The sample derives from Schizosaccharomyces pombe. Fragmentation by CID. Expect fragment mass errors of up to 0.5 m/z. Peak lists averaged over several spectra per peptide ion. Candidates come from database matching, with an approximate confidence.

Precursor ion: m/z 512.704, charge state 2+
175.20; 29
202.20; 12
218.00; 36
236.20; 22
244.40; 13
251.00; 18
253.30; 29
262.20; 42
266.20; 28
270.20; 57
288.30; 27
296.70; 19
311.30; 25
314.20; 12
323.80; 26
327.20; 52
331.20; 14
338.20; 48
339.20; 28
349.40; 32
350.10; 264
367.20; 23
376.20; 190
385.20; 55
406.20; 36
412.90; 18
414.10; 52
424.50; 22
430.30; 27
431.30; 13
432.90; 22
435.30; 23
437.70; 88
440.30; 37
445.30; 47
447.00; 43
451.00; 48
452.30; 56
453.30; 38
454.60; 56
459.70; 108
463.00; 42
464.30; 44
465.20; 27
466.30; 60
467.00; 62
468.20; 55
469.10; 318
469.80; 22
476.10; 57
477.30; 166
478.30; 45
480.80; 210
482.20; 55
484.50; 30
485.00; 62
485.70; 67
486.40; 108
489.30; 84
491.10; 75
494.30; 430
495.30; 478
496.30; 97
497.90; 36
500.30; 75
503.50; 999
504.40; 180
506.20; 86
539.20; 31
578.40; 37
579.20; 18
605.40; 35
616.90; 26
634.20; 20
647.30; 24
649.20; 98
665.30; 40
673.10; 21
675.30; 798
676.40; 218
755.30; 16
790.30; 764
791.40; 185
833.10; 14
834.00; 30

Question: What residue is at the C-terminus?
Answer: R, that is, arginine.

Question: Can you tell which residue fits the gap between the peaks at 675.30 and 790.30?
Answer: For a gap of 115.00, the match is aspartate (D), with residue mass 115.03.

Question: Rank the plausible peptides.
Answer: SM(ox)DPSDNSR (99%)

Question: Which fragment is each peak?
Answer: y1 (175.20) | y2 (262.20) | b3 (350.10) | y3 (376.20) | y8²⁺ (469.10) | precursor-H2O²⁺ (503.50) | a5 (506.20) | b6 (649.20) | y6 (675.30) | y6 13C (676.40) | y7 (790.30) | y7 13C (791.40)

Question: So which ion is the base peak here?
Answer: The peak at m/z 503.50 belongs to precursor-H2O²⁺, i.e. the whole peptide after loss of water.